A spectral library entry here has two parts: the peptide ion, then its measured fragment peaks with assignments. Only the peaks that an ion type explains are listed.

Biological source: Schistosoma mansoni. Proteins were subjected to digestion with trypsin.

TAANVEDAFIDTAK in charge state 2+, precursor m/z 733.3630
1293.630,0.12 y12
1222.589,0.24 y11
1108.551,0.33 y10
1009.484,1.00 y9
991.469,0.21 y9-H2O
880.440,0.51 y8
765.414,0.31 y7
694.378,0.24 y6
547.308,0.25 y5
463.182,0.06 int(EDAF)
457.241,0.13 b5
447.223,0.03 int(DAFI)
440.214,0.05 b5-NH3
434.224,0.33 y4
429.246,0.03 a5
416.215,0.06 y4-H2O
376.189,0.02 int(FID)
358.172,0.15 b4
341.145,0.13 b4-NH3
340.162,0.03 b4-H2O
334.140,0.08 int(DAF)
319.198,0.24 y3
316.114,0.07 int(EDA)
285.156,0.07 int(ANV)
257.124,0.06 int(AAN)
244.129,0.19 b3
229.119,0.05 int(VE)
226.118,0.05 b3-H2O
218.150,0.08 y2
214.118,0.02 int(NV)
201.123,0.05 y2-NH3
186.124,0.15 int(NV-CO)
186.087,0.33 int(AN)
173.092,0.71 b2
158.092,0.04 int(AN-CO)
147.113,0.12 y1
145.097,0.64 a2
143.081,0.02 int(AA)
130.086,0.03 y1-NH3
129.102,0.07 y1-H2O
120.081,0.10 F immonium
Confidence in the match: almost certain

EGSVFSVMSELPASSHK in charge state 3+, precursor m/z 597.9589
1086.525,0.22 y10
955.485,0.43 y9
868.453,0.09 y8
850.441,0.04 y8-H2O
739.409,0.21 y7
688.332,0.04 b7-H2O
626.325,1.00 y6
608.314,0.09 y6-H2O
529.275,0.07 y5
502.229,0.08 b5-H2O
480.219,0.10 int(PASSH)
458.237,0.08 y4
371.204,0.06 y3
355.161,0.13 b4-H2O
348.122,0.05 int(MSE)
334.177,0.05 int(SVF)
330.113,0.04 int(MSE-H2O)
316.165,0.11 int(SVF-H2O)
284.172,0.08 y2
266.162,0.04 y2-H2O
256.093,0.06 b3-H2O
235.108,0.04 int(FS)
217.097,0.03 int(FS-H2O)
217.082,0.06 int(SE)
207.113,0.03 int(FS-CO)
187.108,0.10 int(SV)
187.072,0.04 b2
177.102,0.22 y3-H2O++
169.061,0.05 b2-H2O
159.113,0.18 int(SV-CO)
159.077,0.03 a2
147.113,0.05 y1
129.103,0.11 y1-H2O
Confidence in the match: almost certain